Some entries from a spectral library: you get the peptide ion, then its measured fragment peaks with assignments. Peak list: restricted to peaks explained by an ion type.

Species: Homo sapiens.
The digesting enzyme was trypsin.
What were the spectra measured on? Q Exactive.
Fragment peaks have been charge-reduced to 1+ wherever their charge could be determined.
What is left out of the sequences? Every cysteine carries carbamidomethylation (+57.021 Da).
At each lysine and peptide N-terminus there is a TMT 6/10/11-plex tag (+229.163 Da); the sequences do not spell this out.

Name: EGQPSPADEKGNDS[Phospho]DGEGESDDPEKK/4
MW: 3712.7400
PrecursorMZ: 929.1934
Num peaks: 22
230.170 114 intact tag
331.217 13 a1
359.212 46 b1
367.268 28 y2^2+
376.275 45 y1
416.236 12 b2
516.298 43 a3
544.292 131 b3
728.376 15 b5
749.402 22 b10^2+
926.956 14 b14-H3PO4^2+
959.628 999 y4
1011.492 92 b8
1059.995 13 y16-H3PO4^2+
1074.656 76 y5
1276.714 21 y7
1648.838 94 y11
1783.889 77 b13
1967.930 53 b15-H3PO4
2542.107 33 b21-H3PO4
2657.147 254 b22-H3PO4
3713.747 411 precursor
ID confidence: 99%

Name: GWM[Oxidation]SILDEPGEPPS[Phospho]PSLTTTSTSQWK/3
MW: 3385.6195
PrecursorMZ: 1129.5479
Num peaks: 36
229.119 40 LD internal
230.170 491 intact tag
284.123 111 EPG internal
362.111 394 PPS[Phospho] internal
376.275 569 y1
445.276 73 a2
473.272 84 b2
562.355 373 y2
643.341 56 b4-CH4SO
690.413 109 y3
707.338 189 b4
756.425 207 b5-CH4SO
777.445 235 y4
792.425 65 a5
817.934 82 y13-H3PO4^2+
820.422 243 b5
869.507 57 b6-CH4SO
878.492 230 y5
933.508 167 b6
954.967 77 y15-H2O^2+
965.523 562 y6
984.535 971 b7-CH4SO
1048.532 669 b7
1056.540 57 y18-H3PO4^2+
1066.571 294 y7
1113.582 667 b8-CH4SO
1167.620 403 y8
1177.575 999 b8
1268.670 560 y9
1381.747 55 y10
1396.696 535 b11-CH4SO
1432.703 169 a11
1460.696 788 b11
1565.839 270 y12
1828.966 394 y15-H3PO4
1926.941 869 y15
ID confidence: 98%

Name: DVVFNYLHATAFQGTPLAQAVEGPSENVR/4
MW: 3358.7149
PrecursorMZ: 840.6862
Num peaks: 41
110.071 174 immonium H
120.081 102 immonium F
136.076 38 immonium Y
175.119 34 y1
183.149 178 PL-CO internal
200.103 86 AQ internal
209.102 33 HA internal
211.144 144 PL internal
229.117 18 VE internal
230.170 82 intact tag
251.150 15 LH internal
271.139 44 AQA internal
282.180 92 PLA internal
345.196 79 b1
388.229 43 y3
410.240 73 PLAQ internal
444.265 51 b2
543.335 92 b3
584.292 17 y11-H2O^2+
690.399 39 b4
701.355 244 y6
741.356 31 y7-NH3
758.378 999 y7
887.420 599 y8
947.485 65 b15^2+
967.508 384 b6
986.491 400 y9
1057.528 161 y10
1080.590 514 b7
1168.559 49 y11-NH3
1185.589 62 y11
1217.648 528 b8
1256.614 26 y12
1288.688 424 b9
1371.727 340 b10-H2O
1389.735 370 b10
1442.759 485 b11-H2O
1460.774 575 b11
1735.897 364 b13
1792.922 157 b14
1875.955 408 b15-H2O
ID confidence: 99%